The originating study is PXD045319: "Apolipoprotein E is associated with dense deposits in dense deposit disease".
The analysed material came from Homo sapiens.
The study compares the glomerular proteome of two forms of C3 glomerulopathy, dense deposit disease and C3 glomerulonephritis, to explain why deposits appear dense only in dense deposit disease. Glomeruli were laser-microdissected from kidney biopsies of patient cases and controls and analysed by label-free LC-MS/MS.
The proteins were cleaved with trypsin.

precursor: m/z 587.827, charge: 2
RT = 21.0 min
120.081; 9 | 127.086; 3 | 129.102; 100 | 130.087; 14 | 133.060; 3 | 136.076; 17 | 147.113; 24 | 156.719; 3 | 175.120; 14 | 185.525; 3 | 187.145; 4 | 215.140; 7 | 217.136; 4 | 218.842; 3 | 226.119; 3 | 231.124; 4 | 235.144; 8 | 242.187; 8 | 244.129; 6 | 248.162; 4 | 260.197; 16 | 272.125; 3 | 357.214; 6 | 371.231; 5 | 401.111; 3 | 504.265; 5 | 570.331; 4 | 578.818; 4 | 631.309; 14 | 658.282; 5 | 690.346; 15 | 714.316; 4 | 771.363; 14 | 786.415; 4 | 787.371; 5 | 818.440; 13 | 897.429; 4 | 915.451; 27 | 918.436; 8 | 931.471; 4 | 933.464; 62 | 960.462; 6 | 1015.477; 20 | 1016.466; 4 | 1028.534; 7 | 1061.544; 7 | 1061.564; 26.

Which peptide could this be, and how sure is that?
LKDKWDELK
Conf.: 0.99

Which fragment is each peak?
y1 = 147.113 | y2 = 260.197 | y4 = 504.265 | y5 = 690.346 | y6 = 818.440 | y7 = 933.464 | y8 = 1061.564 | b2 = 242.187 | b3 = 357.214 | b6 = 786.415 | b7 = 915.451 | b8 = 1028.534 | y1-H2O = 129.102 | y1-NH3 = 130.087 | y3-H2O = 371.231 | p-H2O^2+ = 578.818 | internal KD = 244.129